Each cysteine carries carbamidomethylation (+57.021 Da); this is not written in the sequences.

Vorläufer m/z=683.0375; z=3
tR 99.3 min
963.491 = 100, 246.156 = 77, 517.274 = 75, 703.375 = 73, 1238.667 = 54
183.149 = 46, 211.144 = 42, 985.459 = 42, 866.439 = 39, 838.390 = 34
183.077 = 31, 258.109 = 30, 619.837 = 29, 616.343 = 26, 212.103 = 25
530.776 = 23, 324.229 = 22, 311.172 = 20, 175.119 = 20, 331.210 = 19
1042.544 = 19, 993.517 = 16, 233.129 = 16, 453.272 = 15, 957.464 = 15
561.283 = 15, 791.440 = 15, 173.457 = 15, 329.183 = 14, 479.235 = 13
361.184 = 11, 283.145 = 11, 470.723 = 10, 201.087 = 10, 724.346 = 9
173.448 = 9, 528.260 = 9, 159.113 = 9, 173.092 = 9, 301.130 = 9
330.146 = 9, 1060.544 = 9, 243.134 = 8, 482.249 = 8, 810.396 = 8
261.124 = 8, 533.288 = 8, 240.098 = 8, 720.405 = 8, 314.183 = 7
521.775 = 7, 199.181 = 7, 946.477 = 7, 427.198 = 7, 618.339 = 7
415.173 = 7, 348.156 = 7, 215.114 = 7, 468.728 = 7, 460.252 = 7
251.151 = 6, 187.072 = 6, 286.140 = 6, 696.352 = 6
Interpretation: EAGVPILEPVGGHAVFLDAR (prob. 0.99)
Modified residues: none
Chemical formula: C93H147N25O27
Monoisotopic mass: 2046.0898 Da
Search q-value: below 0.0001
Taxon: Fusobacterium nucleatum
Observed mass: 2046.091 Da
Fragment ions:
a2	173.092
y1	175.119
b2-H2O	183.077
b2	201.087
b3-H2O	240.098
y2	246.156
b3	258.109
y5++	311.172
internal-PIL	324.229
y3	361.184
internal-PILE	453.272
y10++	521.775
y12++	619.837
y6-NH3	703.375
y6	720.405
y7	791.440
y10	1042.544
y12	1238.667
Further peaks fit a co-eluting peptide: FYLHYNFPPYSVGEVGR (3+), giving y3 331.210, y4 460.252, y5 517.274, b4 561.283, y6 616.343, b5 724.346, b6 838.390, y8 866.439, y9 963.491, b7 985.459, y10 1060.544

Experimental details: Species of origin: Fusobacterium nucleatum subsp. nucleatum ATCC 23726. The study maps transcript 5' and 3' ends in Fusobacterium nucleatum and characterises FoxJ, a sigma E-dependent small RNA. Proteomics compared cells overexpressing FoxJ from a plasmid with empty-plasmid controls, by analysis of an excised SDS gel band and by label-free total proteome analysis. Experimental condition: strain: ATCC 23726; material: cells; genome: NZ_CP028109.1. Proteolytic enzyme: trypsin. Instrument: Orbitrap Fusion; fragmentation: HCD.